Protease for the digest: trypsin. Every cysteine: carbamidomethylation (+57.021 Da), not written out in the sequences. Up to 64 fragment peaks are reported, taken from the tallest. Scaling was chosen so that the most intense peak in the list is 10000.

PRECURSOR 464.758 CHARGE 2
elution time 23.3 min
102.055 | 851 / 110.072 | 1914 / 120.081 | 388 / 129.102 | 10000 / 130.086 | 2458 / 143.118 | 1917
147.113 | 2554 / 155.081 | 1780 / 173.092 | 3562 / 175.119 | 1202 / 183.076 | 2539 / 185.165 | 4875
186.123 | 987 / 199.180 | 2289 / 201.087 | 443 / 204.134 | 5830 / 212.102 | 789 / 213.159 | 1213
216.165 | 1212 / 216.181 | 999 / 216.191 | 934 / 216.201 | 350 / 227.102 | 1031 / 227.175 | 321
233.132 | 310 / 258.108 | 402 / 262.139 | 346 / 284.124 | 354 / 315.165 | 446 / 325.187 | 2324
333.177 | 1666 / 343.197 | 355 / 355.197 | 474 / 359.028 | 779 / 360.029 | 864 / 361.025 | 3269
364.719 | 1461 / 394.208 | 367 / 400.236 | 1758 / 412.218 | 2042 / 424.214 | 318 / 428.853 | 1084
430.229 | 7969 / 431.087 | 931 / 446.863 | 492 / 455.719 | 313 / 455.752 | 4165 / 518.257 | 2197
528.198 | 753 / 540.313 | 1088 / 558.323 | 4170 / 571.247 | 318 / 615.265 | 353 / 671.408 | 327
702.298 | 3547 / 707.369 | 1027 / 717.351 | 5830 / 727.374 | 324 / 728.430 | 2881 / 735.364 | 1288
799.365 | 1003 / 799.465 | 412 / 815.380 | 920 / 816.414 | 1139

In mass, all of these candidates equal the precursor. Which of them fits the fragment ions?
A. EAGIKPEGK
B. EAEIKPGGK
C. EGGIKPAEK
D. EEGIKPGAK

The answer is A, EAGIKPEGK. b and y ions matched: 12 for A, 7 for B, 3 for C and 3 for D.

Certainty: 0.99
Peaks accounted for: 102.055: a1 | 129.102: y1-H2O | 130.086: y1-NH3 | 147.113: y1 | 173.092: a2 | 183.076: b2-H2O | 186.123: y2-H2O | 201.087: b2 | 204.134: y2 | 227.102: internal-PE | 258.108: b3 | 284.124: internal-PEG | 315.165: y3-H2O | 333.177: y3 | 355.197: internal-KPE | 364.719: y7++ | 400.236: y8++ | 412.218: y4-H2O | 430.229: y4 | 455.752: precursor-H2O++ | 540.313: y5-H2O | 558.323: y5 | 671.408: y6 | 707.369: b7-H2O | 728.430: y7 | 799.465: y8